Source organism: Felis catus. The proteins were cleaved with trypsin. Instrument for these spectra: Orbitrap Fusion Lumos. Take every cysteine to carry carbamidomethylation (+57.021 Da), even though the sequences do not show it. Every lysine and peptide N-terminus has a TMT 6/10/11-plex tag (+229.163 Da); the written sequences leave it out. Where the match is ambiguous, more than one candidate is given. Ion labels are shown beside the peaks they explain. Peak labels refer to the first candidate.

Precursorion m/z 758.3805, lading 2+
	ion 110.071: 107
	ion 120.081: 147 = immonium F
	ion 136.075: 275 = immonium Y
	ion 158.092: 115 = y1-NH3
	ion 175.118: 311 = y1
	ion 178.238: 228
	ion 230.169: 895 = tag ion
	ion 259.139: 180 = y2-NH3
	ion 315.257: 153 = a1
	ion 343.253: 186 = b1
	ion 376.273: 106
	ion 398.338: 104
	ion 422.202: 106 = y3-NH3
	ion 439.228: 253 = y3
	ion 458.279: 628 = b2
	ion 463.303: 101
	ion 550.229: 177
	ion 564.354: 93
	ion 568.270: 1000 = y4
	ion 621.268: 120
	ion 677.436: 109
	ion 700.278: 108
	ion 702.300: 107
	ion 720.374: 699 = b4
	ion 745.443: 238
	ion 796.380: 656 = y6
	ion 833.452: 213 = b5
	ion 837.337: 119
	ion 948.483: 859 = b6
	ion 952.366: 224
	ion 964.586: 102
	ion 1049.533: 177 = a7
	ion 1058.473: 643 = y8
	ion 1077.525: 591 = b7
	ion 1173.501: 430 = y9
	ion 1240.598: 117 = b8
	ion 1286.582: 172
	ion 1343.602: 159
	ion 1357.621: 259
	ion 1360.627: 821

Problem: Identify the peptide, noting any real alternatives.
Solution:
1) IDFDLDEYTR, probability 0.99

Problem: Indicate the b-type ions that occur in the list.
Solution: b1, b2, b4, b5, b6, b7 and b8.

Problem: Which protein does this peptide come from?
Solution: Cytosolic non-specific dipeptidase (CNDP2, A0ABI7X4T6), residues 280 to 289.

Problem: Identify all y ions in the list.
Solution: y1, y3, y4, y6, y8 and y9.

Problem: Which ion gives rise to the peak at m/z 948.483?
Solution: Ion b6 is the peak at m/z 948.483: the first 6 residues (IDFDLD), charge 1+.